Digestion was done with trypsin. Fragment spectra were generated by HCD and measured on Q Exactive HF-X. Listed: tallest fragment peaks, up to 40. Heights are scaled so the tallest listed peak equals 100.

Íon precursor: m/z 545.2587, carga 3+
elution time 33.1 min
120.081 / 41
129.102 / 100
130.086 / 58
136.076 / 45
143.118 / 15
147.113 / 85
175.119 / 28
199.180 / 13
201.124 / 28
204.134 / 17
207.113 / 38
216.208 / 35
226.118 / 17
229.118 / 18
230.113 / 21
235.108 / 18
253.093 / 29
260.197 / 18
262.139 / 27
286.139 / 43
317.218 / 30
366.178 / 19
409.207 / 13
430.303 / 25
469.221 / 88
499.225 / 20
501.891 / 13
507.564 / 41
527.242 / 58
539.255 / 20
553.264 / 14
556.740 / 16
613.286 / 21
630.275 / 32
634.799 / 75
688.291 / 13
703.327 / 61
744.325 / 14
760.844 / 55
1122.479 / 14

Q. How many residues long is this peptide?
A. Peptide length = 13 residues.

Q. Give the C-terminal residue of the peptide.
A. Lysine (K)

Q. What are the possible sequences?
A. {"IDHYRPQGEEFDK": "99%"}

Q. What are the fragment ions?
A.
- y1, 147.113
- y2, 262.139
- y3, 409.207
- y9(2+), 553.264
- y10(2+), 634.799
- y11(2+), 703.327
- y11(3+), 469.221
- y12(2+), 760.844
- y12(3+), 507.564
- b2, 229.118
- b3, 366.178
- b10(2+), 613.286
- b12(2+), 744.325
- y1-H2O, 129.102
- y1-NH3, 130.086
- a2, 201.124
- precursor-H2O(3+), 539.255
- PQ internal, 226.118
- DH internal, 253.093
- PQGEEF internal, 688.291
- F immonium, 120.081
- Y immonium, 136.076